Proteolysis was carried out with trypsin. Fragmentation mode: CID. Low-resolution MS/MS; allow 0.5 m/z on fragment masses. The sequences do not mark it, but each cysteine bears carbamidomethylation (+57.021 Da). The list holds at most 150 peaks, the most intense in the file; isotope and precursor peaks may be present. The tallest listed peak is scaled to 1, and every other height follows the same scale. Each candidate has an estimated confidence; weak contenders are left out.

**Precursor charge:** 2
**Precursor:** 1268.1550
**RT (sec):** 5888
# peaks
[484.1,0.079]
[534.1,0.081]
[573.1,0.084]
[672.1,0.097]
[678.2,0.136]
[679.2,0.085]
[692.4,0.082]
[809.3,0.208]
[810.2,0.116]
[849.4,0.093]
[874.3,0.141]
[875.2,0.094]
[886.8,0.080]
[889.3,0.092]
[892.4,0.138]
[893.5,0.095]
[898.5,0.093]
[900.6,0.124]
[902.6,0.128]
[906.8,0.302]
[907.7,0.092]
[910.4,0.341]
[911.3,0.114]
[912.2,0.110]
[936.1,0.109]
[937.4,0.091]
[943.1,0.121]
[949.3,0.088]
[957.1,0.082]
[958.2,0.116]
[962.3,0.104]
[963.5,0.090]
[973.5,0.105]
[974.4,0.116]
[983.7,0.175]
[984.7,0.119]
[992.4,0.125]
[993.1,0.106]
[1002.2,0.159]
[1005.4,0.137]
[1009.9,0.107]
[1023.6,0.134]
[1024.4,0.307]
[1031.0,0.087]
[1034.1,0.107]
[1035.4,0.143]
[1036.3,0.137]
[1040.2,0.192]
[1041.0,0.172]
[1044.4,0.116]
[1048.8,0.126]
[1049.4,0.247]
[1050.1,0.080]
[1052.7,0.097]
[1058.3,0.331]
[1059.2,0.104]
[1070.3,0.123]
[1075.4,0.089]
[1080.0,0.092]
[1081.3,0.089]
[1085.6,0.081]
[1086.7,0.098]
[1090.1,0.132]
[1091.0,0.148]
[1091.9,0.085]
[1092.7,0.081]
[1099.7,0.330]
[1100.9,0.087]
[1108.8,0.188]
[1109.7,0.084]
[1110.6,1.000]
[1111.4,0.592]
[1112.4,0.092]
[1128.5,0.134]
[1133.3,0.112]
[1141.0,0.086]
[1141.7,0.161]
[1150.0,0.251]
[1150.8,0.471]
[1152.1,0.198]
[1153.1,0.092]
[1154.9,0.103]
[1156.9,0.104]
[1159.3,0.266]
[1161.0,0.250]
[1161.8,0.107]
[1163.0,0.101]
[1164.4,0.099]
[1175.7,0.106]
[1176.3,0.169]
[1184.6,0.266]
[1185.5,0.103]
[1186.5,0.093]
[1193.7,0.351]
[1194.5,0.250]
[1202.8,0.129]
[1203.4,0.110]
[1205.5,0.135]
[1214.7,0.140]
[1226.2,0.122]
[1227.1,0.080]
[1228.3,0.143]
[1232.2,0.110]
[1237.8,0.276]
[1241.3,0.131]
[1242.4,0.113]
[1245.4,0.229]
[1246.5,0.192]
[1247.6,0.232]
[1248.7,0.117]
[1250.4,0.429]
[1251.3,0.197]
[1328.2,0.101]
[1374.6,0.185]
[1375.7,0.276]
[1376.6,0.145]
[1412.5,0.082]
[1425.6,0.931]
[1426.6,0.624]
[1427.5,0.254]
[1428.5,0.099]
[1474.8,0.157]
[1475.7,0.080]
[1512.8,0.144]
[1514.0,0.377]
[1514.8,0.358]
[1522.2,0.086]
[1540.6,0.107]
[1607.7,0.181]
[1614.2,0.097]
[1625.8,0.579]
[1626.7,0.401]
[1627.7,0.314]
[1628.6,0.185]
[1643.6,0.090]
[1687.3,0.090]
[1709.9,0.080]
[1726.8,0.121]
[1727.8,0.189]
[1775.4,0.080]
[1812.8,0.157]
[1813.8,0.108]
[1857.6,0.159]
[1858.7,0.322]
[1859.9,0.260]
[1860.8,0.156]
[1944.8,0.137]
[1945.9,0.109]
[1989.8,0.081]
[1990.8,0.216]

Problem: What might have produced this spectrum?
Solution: LTTPTYGDLNHLVSLTMSGITTSL
Est. probability: 0.99
Lower-ranked matches: -

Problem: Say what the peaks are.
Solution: y7 678.2 | y8 809.3 | y8+i 810.2 | b8 849.4 | y9-H2O or y17-H2O(2+) 892.4 | y9 910.4 | y9+i 911.3 | b9 962.3 | y10 1023.6 | y11 1110.6 | y11+i 1111.4 | y22(2+) 1161.0 | b13 1425.6 | b13+i 1426.6 | b15-H2O 1607.7 | b15 1625.8 | b15+i 1626.7 | b16 1726.8 | y18 1858.7 | y18+i 1859.9

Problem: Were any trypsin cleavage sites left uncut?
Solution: There are none.

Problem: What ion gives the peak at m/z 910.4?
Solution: That peak, m/z 910.4, is y9: the last 9 residues (TMSGITTSL), charge 1+.

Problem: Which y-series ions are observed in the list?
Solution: y7, y8, y9, y10, y11, y18 and y22.

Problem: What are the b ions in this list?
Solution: b8, b9, b13, b15 and b16.